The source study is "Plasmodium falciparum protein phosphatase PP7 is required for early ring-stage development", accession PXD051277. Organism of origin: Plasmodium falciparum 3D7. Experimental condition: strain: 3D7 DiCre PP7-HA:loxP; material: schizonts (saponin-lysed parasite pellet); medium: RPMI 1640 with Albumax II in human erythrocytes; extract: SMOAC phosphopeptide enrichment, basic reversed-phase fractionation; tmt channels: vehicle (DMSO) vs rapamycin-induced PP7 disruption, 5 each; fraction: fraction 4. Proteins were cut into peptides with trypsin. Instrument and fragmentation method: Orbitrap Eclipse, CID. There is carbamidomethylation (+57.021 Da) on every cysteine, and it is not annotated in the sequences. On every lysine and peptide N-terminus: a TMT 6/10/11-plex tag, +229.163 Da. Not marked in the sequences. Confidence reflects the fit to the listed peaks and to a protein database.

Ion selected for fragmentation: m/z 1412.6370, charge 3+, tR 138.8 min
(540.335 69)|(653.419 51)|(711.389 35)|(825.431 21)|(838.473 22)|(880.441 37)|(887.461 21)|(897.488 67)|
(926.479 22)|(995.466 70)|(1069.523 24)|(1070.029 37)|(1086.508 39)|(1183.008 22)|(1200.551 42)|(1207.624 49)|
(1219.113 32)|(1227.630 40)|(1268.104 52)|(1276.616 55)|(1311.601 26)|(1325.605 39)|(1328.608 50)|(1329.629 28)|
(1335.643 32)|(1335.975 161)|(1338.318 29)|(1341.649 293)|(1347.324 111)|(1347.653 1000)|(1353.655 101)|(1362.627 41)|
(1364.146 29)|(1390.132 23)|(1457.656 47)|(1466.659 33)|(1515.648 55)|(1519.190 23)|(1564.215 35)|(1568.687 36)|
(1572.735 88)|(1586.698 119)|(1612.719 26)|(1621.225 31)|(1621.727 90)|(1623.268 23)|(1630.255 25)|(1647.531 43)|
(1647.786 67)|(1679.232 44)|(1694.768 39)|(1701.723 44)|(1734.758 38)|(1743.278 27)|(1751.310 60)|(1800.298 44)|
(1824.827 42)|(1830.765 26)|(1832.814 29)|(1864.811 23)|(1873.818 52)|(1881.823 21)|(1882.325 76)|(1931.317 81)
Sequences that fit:
- INT[Phospho]IEDIVRNNS[Phospho]LSYNGLEDEEQNCTNGYDK - 85%
- INT[Phospho]IEDIVRNNSLS[Phospho]YNGLEDEEQNCTNGYDK - 15%
The site of the modification is ambiguous.
Mods: phosphorylation on T3 and phosphorylation on S12; Monoisotopic mass: 4234.8809 Da; Intensity explained: 34%; Protein: NAD(+) kinase (PF3D7_0913300, Q8I319); Neutral mass: 4234.889 Da; Residues the ladder does not order: I1-E5, I7-V8, R9-L13, S14-L18, G28-K31
Fragment matches for the leading candidate:
(540.335 69) = b3-H3PO4|(653.419 51) = b4-H3PO4|(711.389 35) = y4|(825.431 21) = y5|(838.473 22) = ?|(880.441 37) = b5|(887.461 21) = b13-H3PO4^2|(897.488 67) = b6-H3PO4|
(926.479 22) = y6|(995.466 70) = b6|(1069.523 24) = b16-H3PO4^2|(1070.029 37) = b16-H3PO4^2+i|(1086.508 39) = y7|(1183.008 22) = y18^2|(1200.551 42) = y8|(1207.624 49) = b8|
(1219.113 32) = b19-H3PO4^2|(1227.630 40) = ?|(1268.104 52) = b19^2|(1276.616 55) = b20-H3PO4^2|(1311.601 26) = ?|(1325.605 39) = b20^2|(1328.608 50) = y9|(1329.629 28) = ?|
(1335.643 32) = ?|(1335.975 161) = ?|(1338.318 29) = ?|(1341.649 293) = ?|(1347.324 111) = ?|(1347.653 1000) = ?|(1353.655 101) = ?|(1362.627 41) = ?|
(1364.146 29) = ?|(1390.132 23) = b21^2|(1457.656 47) = y10|(1466.659 33) = ?|(1515.648 55) = ?|(1519.190 23) = ?|(1564.215 35) = ?|(1568.687 36) = y11-H2O|
(1572.735 88) = ?|(1586.698 119) = y11|(1612.719 26) = y25-NH3^2|(1621.225 31) = y25^2|(1621.727 90) = y25^2+i|(1623.268 23) = ?|(1630.255 25) = ?|(1647.531 43) = ?|
(1647.786 67) = ?|(1679.232 44) = ?|(1694.768 39) = ?|(1701.723 44) = y12|(1734.758 38) = y27-NH3^2|(1743.278 27) = ?|(1751.310 60) = ?|(1800.298 44) = ?|
(1824.827 42) = ?|(1830.765 26) = y13|(1832.814 29) = ?|(1864.811 23) = ?|(1873.818 52) = ?|(1881.823 21) = b30-H3PO4^2|(1882.325 76) = b30-H3PO4^2+i|(1931.317 81) = ?